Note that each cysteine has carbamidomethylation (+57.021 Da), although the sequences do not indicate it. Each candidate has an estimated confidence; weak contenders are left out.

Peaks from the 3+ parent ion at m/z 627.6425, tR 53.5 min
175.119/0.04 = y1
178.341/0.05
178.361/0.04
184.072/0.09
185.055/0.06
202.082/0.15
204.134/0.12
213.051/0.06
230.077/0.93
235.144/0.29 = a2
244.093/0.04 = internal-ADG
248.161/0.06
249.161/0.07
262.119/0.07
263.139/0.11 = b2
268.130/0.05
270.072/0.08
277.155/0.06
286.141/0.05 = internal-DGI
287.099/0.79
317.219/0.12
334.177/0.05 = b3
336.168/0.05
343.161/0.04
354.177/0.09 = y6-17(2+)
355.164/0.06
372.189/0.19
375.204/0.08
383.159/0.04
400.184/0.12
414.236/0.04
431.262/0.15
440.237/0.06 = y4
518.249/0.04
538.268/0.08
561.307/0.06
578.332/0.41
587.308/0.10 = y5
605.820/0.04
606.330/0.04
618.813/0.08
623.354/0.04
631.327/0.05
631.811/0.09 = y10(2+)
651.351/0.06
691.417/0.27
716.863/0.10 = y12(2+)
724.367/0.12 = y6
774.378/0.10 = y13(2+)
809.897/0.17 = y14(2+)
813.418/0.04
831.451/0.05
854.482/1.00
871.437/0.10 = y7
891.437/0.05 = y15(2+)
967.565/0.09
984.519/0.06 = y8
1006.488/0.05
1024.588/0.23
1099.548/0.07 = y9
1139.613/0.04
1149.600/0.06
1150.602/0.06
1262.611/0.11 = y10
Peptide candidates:
1. VYADGIYDLFHFGHAR (prob. 0.99)
Calculated mass: 1879.9006 Da; Matched intensity: 22%; Order not fixed by the main ion series: G5-I6, G13-A15

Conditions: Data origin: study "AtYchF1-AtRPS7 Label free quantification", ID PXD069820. The specimen is from Arabidopsis thaliana. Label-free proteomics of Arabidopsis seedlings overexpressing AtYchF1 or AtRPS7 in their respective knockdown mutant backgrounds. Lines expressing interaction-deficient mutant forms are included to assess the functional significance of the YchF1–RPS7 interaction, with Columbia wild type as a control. The sample: material: whole seedlings; time: 11 days old. Digestion was done with trypsin. The peptide ions were fragmented by HCD; the mass spectrometer was Orbitrap Fusion Lumos.